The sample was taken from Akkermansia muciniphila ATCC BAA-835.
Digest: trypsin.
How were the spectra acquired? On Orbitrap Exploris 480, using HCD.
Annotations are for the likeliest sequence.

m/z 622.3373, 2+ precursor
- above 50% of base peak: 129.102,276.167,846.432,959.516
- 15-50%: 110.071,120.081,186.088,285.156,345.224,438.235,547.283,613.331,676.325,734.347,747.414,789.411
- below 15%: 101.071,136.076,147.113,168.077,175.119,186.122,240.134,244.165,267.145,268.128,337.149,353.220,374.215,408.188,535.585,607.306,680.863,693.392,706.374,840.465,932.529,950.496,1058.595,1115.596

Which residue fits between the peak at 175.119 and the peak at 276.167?
Peak-to-peak difference 101.048; matches threonine (T), residue mass 101.048.

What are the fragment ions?
a1 101.071
b2-H2O 168.077
y1 175.119
b2 186.088
b3-H2O 267.145
b3-NH3 268.128
y2 276.167
b3 285.156
b5-NH3 438.235
y5 547.283
precursor-H2O(2+) 613.331
y6 676.325
y7 789.411
y8 846.432
b10-H2O 950.496
y9 959.516
y11 1115.596

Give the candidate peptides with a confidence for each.
QGVIGIEGVDTR
ID confidence: 0.99
Other candidates: none

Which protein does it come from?
Carbamoyl phosphate synthase small chain (carA, B2URJ0), residues 103 to 114.

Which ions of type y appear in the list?
y1, y2, y5, y6, y7, y8, y9 and y11.

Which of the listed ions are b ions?
b2 and b3.

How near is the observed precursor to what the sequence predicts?
The expected m/z is 622.3357, making the error +2.6 ppm.